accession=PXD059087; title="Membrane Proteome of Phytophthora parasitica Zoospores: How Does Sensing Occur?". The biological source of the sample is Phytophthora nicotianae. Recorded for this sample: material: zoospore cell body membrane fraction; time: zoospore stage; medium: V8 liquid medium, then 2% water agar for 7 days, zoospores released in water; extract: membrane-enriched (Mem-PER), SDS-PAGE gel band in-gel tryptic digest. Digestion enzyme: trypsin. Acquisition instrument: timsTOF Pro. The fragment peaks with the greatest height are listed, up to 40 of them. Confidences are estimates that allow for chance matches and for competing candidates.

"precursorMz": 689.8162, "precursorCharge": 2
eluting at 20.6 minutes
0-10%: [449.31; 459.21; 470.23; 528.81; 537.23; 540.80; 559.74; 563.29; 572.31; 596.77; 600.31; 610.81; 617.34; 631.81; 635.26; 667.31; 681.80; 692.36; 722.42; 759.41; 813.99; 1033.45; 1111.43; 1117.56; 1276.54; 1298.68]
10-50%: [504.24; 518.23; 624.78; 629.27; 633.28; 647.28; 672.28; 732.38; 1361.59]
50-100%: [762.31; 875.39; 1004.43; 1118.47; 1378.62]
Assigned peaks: [(518.23, "y5"), (647.28, "y6 +E"), (762.31, "y7 +D"), (875.39, "y8 +I"), (1004.43, "y9 +E"), (1118.47, "y10 +N"), (559.74, "y10++"), (633.28, "y11++ +F"), (504.24, "b4"), (617.34, "b5 +I"), (1033.45, "b9"), (629.27, "y6-H2O"), (600.31, "b5-NH3"), (1378.62, "parent")]
First choice: LFNEIDEN[Deamidated]GNGR (65%) / LFNEIDENGN[Deamidated]GR (30%)
Measured neutral mass: 1377.618 Da